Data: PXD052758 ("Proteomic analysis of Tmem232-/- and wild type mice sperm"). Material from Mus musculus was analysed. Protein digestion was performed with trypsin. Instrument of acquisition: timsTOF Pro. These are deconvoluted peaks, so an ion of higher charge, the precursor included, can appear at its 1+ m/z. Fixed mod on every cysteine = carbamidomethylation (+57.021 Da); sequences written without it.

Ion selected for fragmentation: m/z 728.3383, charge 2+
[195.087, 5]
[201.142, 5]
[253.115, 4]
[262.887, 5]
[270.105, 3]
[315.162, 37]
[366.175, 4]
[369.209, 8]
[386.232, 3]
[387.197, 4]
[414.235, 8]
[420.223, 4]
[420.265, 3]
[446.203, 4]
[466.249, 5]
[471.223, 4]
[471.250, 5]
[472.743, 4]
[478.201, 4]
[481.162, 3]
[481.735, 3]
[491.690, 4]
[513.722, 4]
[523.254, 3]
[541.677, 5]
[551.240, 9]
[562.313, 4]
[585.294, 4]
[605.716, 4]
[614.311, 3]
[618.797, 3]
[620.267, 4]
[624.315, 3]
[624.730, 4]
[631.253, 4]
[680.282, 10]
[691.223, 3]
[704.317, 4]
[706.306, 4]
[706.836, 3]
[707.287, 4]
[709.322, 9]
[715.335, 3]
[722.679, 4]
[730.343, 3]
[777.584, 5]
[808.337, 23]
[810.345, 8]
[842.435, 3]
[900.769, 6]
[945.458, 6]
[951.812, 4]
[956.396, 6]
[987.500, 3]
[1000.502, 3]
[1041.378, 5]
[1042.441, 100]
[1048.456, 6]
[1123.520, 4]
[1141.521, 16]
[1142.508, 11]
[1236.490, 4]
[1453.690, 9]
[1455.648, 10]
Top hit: SNLVSFQESN[Deamidated]SSR
Reliability: 90%
Theoretical neutral mass: 1454.6638 Da | Matched intensity: 47% | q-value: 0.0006 | Source protein: Tektin-3 (Tekt3, Q6X6Z7) | Residues: 102-114
Annotation: 315.162 -> b(3), 414.235 -> b(4), 446.203 -> y(4)-H2O, 478.201 -> y(8)^2, 551.240 -> y(5), 618.797 -> y(11)-H2O^2, 680.282 -> y(6), 808.337 -> y(7), 1042.441 -> y(9), 1123.520 -> y(10)-H2O, 1141.521 -> y(10)